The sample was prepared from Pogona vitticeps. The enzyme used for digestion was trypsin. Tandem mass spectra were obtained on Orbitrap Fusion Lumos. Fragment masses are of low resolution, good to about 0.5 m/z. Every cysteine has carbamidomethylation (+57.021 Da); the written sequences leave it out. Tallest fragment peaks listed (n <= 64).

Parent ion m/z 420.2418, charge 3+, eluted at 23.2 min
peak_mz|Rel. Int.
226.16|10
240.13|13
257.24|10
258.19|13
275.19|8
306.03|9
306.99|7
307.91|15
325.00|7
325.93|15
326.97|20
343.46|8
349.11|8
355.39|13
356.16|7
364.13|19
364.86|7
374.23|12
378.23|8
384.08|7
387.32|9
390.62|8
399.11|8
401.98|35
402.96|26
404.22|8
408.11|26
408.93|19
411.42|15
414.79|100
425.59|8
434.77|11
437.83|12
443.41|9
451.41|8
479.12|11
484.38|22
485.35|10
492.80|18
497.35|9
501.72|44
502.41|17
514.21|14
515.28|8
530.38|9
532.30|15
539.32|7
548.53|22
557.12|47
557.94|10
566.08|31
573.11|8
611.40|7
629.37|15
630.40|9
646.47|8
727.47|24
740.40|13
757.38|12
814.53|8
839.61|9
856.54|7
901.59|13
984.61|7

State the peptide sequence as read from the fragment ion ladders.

The uncharged mass of the precursor at m/z 420.2418 (3+) is 1257.704 Da.

y ladder as read from the C-terminus, with water plus a proton (19.018) as the base:
y2 275.19: +256.17 = perhaps K/Q + K/Q
y3 374.23: +99.04 = V
y4 502.41: +128.18 = K/Q
y6 727.47: +225.06 = possibly K/Q + P
y7 814.53: +87.06 = S
y8 901.59: +87.06 = S
Step from the final y ion to the whole peptide (MH+): 357.12 = a gap that this step does not resolve

b ladder, starting at 1.007 for a proton, read from the N-terminus:
b2 257.24: +256.23 = perhaps K/Q + K/Q
b ion 532.30: +275.06 = possibly C(+57.02) + D, or F + K/Q, or K/Q + M(+15.99)
b ion 629.37: +97.07 = P
b ion 757.38: +128.01 = K/Q
b ion 984.61: +227.23 = possibly A + R, or K/Q + V, or L/I + N
The last b ion falls 256.09 short of MH+ minus water, which corresponds to perhaps K/Q + K/Q

b 257.24 plus y 901.59 differs from the neutral mass plus two protons by 100.89 = T

The steps fix <256.23>TSSP(K/Q)(K/Q)V<256.17>, where a mass stands for residues that they leave open.

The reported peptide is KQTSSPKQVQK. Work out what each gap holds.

KQ accounts for the 256.23 gap (calc. 256.154).
QK accounts for the 256.17 gap (calc. 256.154).
Its calculated mass is 1257.704 Da, and the precursor gives 1257.704.

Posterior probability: 99%
What each peak is: 275.19 [y2]; 374.23 [y3]; 502.41 [y4]; 727.47 [y6]; 814.53 [y7]; 408.11 [y7(2+)]; 901.59 [y8]; 451.41 [y8(2+)]; 501.72 [y9(2+)]; 566.08 [y10(2+)]; 257.24 [b2]; 532.30 [b5]; 629.37 [b6]; 757.38 [b7]; 443.41 [b8(2+)]; 984.61 [b9]; 557.12 [b10(2+)]; 240.13 [b2-NH3]; 611.40 [b6-H2O]; 492.80 [b9(2+) or y9-H2O(2+)]